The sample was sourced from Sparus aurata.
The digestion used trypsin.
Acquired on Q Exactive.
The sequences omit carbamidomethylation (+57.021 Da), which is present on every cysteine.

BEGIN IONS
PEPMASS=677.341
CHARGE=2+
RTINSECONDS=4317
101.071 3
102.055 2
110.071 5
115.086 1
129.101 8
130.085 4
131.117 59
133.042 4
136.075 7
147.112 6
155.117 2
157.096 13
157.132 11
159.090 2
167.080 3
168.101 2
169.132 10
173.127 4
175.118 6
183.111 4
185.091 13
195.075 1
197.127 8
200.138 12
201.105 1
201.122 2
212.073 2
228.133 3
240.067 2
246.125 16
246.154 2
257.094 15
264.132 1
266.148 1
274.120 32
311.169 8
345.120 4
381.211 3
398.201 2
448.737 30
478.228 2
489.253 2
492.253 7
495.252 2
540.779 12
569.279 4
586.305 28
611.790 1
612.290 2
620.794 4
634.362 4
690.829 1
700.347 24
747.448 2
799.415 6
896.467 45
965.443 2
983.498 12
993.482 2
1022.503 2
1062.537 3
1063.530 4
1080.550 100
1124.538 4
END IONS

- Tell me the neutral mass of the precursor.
  With 1.00728 as the proton mass, (m/z − 1.00728) × 2 = 1352.667 Da.

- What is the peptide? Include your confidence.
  {"LCPSPVNPGWAR": 0.99}

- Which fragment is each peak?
  175.118 y1; 246.154 y2; 489.253 y4; 586.305 y5; 700.347 y6; 799.415 y7; 896.467 y8; 448.737 y8++; 983.498 y9; 492.253 y9++; 1080.550 y10; 540.779 y10++; 620.794 y11++; 274.120 b2; 569.279 y5-NH3; 1062.537 y10-H2O; 1063.530 y10-NH3; 611.790 y11-H2O++; 246.125 a2; 157.096 int(PS-CO); 167.080 int(PS-H2O); 169.132 int(PV-CO); 185.091 int(PS); 197.127 int(PV); 311.169 int(PVN); 345.120 int(CPS); 381.211 int(PSPV); 398.201 int(SPVN); 495.252 int(PSPVN); 133.042 C(cam) immonium; 159.090 W immonium; 612.290 y11-H2O++ 13C

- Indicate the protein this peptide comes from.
  Galactose-specific lectin nattectin-like (LOC115584950, A0A671U3V0), residues 28 to 39.

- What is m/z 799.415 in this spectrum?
  At m/z 799.415 the ion is y7, which denotes the last 7 residues (VNPGWAR), charge 1+.

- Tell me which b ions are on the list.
  b2.